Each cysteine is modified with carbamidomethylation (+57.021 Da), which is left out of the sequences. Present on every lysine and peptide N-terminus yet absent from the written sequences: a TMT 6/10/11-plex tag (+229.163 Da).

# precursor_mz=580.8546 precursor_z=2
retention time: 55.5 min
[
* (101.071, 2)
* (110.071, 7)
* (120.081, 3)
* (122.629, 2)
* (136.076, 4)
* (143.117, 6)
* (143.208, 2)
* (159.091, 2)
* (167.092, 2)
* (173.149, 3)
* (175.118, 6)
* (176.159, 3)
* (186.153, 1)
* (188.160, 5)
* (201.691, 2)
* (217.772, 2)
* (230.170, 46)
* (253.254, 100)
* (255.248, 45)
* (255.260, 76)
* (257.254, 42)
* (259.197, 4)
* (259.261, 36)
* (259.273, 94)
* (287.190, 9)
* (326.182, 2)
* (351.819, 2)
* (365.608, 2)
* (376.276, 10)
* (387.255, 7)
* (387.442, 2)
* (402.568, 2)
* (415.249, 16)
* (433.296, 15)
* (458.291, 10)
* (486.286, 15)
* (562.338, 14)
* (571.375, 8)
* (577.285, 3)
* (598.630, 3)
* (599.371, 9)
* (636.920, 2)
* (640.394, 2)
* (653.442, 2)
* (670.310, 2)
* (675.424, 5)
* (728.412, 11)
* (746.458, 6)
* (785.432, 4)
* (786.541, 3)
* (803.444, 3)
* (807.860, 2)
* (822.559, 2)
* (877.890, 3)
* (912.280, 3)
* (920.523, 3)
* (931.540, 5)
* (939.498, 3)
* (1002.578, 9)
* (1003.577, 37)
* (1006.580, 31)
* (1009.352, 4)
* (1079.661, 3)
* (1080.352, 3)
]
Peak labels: 230.170 [intact tag], 415.249 [b2], 433.296 [y2], 486.286 [b3], 562.338 [y3], 728.412 [b5], 458.291 [a3], 376.276 [y1], 599.371 [b4], 287.190 [b1], 571.375 [a4], 387.255 [a2], 746.458 [y5], 675.424 [y4], 785.432 [b6], 259.197 [a1], 101.071 [Q immonium]
Candidates, best first:
1) GQAIEGK	99%
Monoisotopic mass: 1159.6967 Da
Error: -1.7 ppm
Share of listed intensity explained: 25%
Protein match: Signal recognition particle subunit SRP68 (MGAL_10B033792, A0A8B6H4W1)
Location: 342-348
Observed mass: 1159.695 Da

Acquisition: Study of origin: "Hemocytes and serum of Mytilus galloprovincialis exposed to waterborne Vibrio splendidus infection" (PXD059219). The sample is from Mytilus galloprovincialis. Conditions of this sample: run type: fraction series; material: hemocytes; tmt mix: 5 control and 5 Vibrio splendidus infected pools; fraction: high pH fraction 4. Proteolytic enzyme: trypsin. The data come from LTQ Orbitrap Elite.